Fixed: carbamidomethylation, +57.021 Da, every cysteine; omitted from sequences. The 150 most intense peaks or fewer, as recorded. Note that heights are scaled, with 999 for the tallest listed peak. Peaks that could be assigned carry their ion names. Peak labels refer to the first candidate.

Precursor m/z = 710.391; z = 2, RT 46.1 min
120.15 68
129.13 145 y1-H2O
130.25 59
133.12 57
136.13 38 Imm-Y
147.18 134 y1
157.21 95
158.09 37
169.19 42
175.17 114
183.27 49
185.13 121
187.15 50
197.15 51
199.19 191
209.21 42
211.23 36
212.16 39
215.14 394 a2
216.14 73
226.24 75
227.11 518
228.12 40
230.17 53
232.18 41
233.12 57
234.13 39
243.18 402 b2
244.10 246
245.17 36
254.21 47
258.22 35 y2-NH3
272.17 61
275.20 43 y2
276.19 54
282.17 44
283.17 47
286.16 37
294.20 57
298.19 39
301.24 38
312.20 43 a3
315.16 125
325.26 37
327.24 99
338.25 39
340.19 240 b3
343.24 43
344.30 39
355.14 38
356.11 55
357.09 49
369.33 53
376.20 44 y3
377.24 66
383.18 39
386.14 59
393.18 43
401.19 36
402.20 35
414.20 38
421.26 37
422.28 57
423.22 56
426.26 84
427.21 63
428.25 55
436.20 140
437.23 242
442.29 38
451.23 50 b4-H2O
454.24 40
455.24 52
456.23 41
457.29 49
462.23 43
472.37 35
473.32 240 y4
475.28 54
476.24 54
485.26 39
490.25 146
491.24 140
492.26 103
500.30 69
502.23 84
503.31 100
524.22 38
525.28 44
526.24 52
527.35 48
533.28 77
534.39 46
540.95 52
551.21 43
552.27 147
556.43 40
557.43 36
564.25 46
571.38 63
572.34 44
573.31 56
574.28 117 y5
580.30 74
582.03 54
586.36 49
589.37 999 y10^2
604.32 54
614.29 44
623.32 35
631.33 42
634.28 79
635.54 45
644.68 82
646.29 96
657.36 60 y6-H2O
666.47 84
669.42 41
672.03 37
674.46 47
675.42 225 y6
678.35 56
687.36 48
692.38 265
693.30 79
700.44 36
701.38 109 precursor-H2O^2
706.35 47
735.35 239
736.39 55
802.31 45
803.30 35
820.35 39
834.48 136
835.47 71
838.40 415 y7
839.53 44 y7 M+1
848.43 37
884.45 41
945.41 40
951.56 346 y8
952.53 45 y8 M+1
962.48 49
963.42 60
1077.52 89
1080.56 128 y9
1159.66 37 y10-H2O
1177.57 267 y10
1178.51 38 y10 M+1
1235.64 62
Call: IEPEIYTTPTKK, probability 0.99
Intensity explained: 35%
Backbone bonds with an ion: 10 of 11
Protein match: Uncharacterized protein (SPN3US_0215, G5DEV8)
Residues: 14-25
Species: Salmonella phage
Measured neutral mass: 1418.767 Da
Order not shown by the fragments: I1-E2

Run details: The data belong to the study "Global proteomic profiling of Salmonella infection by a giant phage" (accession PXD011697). This one is from Salmonella phage SPN3US. Proteins were cut into peptides with trypsin. Mass spectrometer used: Orbitrap Fusion Lumos. Fragments were measured at unit resolution, so match them within 0.5 m/z.